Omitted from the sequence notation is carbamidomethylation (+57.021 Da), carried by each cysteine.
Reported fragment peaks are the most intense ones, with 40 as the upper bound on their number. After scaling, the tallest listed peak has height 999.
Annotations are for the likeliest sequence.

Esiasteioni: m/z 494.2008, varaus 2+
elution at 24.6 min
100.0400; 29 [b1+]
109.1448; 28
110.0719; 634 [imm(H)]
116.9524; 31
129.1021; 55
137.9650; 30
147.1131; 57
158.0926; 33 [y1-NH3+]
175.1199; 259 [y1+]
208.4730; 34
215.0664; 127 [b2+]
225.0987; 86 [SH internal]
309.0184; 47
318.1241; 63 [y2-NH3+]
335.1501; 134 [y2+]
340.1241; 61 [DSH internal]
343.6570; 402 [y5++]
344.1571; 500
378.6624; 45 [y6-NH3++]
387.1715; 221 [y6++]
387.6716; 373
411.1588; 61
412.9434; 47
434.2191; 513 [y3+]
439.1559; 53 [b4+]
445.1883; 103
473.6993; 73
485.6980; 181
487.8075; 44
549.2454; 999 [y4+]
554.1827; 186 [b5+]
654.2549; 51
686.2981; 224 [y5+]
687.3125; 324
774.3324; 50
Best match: [Acetyl]-GDSHDVCR (very high, 99%)
Modifications: acetylation on the N-terminus | Chemical formula: C37H58N14O16S | Monoisotopic mass: 986.3876 Da | Precursor mass error: -0.6 ppm | Explained intensity: 66% | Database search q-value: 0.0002 | Precursor neutral mass: 986.387 Da | Order taken from the database: none

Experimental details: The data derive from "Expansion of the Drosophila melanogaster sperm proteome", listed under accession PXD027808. Taxon: Drosophila melanogaster. Conditions of this sample: strain: w1118; material: sperm from seminal vesicles; time: 7 days old; medium: cornmeal medium. Enzyme: trypsin. The mass spectrometer was Q Exactive.